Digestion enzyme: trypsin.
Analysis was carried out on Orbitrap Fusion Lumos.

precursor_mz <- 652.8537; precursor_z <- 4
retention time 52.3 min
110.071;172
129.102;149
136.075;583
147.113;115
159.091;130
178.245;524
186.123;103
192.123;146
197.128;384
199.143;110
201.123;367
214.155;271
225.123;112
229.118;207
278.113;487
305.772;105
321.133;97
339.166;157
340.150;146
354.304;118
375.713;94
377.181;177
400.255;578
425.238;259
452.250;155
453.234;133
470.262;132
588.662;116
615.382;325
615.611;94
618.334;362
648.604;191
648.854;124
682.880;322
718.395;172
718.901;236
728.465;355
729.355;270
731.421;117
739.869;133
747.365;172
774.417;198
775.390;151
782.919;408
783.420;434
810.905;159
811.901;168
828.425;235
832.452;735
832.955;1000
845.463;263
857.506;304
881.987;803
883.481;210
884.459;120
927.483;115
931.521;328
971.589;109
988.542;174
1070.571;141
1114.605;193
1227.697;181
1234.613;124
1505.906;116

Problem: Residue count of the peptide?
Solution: It contains 24 residues.

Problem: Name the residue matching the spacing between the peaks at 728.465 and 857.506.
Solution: Difference 129.041, in line with glutamate (E) (residue mass 129.043).

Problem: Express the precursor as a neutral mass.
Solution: M = (m/z − 1.00728) × 4 = 2607.386 Da.

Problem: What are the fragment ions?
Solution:
832.96,y16^2 13C
881.99,y17^2
832.45,y16^2
136.08,Imm-Y
400.26,y4
278.11,int(YN)
783.42,y15^2 13C
782.92,y15^2
201.12,int(LS)
728.47,y7
931.52,y18^2
615.38,y6
682.88,y13^2
857.51,y8
214.16,a2
729.36,b6-H2O
718.90,y14^2 13C
828.43,b7-H2O
229.12,int(LD)
1227.70,y12
377.18,int(YNV)
988.54,y19^2
110.07,Imm-H
718.40,y14^2
747.37,b6
810.91,b15-H2O^2
339.17,b3-H2O
452.25,b4-H2O
775.39,b14-H2O^2
129.10,y1-H2O
340.15,b3-NH3
453.23,b4-NH3
739.87,b13-H2O^2
470.26,b4
927.48,b8-H2O
147.11,y1
225.12,b2-NH3
199.14,int(VV)

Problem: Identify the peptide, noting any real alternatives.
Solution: QLDIYNVVVEAHDAALELSKPGVK [almost certain, 99%]

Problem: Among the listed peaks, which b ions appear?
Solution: b4 and b6.